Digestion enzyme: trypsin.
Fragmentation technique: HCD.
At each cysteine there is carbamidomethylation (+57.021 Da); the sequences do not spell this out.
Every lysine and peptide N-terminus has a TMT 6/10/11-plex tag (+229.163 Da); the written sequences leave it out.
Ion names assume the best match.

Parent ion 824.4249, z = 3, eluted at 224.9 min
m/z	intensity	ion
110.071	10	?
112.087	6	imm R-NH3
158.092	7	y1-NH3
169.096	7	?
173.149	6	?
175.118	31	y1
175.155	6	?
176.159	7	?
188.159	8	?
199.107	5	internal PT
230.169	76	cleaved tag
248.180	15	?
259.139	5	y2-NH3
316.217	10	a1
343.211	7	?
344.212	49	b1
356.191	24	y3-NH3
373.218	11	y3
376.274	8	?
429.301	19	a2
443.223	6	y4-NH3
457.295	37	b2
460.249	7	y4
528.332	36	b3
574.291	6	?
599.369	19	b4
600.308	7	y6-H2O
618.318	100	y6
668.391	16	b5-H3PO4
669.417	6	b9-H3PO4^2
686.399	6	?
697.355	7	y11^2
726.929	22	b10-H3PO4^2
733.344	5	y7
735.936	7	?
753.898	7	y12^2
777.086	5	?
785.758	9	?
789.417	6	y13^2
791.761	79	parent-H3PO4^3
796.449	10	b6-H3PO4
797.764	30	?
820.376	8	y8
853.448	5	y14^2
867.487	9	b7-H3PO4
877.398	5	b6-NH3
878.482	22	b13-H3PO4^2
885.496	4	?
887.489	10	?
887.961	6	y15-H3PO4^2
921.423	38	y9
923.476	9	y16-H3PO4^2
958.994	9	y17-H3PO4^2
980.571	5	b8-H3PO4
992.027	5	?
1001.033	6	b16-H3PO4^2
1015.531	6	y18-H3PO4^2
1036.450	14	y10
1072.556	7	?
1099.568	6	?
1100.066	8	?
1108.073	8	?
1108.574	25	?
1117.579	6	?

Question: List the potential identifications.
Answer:
* NLAAS(ph)QALKDTSDGTSPTR 99%

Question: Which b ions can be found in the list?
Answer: b1, b2, b3 and b4.

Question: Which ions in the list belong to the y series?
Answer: y1, y3, y4, y6, y7, y8, y9, y10, y11, y12, y13 and y14.

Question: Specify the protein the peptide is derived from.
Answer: Uncharacterized protein (CHLRE_02g095149v5, A0A2K3E1X6), residues 39 to 57.

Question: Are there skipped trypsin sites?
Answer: Cleavage was missed after K9, for a total of 1.